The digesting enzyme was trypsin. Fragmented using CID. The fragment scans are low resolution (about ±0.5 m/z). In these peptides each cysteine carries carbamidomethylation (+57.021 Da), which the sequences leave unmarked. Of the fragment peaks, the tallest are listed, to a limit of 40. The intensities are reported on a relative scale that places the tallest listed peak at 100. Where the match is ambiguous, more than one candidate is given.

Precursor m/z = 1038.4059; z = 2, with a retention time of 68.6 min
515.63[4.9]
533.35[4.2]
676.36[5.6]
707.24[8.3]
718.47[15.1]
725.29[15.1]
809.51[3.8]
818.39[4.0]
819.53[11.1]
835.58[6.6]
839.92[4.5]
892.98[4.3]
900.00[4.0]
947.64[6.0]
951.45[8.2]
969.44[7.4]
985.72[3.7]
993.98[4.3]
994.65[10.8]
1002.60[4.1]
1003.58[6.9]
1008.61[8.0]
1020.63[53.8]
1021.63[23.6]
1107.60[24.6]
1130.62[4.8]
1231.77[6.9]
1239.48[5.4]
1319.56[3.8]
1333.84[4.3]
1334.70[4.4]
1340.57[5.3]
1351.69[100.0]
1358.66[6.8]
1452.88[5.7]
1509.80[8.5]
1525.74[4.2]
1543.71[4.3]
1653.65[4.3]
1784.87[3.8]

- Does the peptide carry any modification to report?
  Yes, this peptide has a heavy SILAC label on R17.

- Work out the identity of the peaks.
  533.35 -> y4 | 718.47 -> y6 +GQ | 819.53 -> y7 +T | 947.64 -> y8 +Q | 1107.60 -> y9 +C | 1351.69 -> y11 +PF | 676.36 -> y11 2+ | 1452.88 -> y12 +T | 1509.80 -> y13 +G | 835.58 -> y14 2+ +C | 1784.87 -> y15 +D | 892.98 -> y15 2+ | 725.29 -> b6 | 969.44 -> b8 +PF | 1358.66 -> b11 +CQT | 1543.71 -> b13 +GQ | 1333.84 -> y11-H2O | 1334.70 -> y11-NH3 | 707.24 -> b6-H2O | 951.45 -> b8-H2O | 1239.48 -> b10-H2O | 1340.57 -> b11-H2O | 1525.74 -> b13-H2O | 1653.65 -> b14-H2O

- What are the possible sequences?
  CMDCGTPFCQTGQQYGR(+10), confident, 99%